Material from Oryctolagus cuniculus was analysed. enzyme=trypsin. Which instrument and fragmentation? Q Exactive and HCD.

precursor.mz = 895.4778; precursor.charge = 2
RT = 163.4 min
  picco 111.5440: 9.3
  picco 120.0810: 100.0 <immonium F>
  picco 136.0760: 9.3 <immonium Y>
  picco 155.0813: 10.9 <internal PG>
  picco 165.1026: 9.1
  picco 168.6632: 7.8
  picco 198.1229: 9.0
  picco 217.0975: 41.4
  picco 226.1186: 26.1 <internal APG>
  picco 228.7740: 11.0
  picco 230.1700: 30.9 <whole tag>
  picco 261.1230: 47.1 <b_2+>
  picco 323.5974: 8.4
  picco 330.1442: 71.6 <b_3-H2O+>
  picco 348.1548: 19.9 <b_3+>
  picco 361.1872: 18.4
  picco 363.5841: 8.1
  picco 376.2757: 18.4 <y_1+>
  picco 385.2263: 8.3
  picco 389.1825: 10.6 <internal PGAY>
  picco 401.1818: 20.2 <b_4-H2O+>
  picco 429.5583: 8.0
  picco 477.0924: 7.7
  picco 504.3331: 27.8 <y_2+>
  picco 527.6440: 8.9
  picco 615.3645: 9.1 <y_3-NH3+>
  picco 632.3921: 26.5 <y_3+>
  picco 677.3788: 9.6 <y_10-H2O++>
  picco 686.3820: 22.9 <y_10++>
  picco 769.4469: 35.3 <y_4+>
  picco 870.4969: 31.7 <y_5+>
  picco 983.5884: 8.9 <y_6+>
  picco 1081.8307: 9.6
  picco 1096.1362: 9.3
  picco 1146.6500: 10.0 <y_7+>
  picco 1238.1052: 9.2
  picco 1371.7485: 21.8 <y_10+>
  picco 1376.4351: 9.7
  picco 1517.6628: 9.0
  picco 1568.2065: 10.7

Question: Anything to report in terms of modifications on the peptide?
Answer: Yes, list acetylation on the N-terminus and a TMT 6/10/11-plex tag on K14.

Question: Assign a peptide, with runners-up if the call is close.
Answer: [+42.0106]-AFSAPGAYLTHQQK[+229.1629] (prob. 99%)

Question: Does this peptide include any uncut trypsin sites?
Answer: It has none.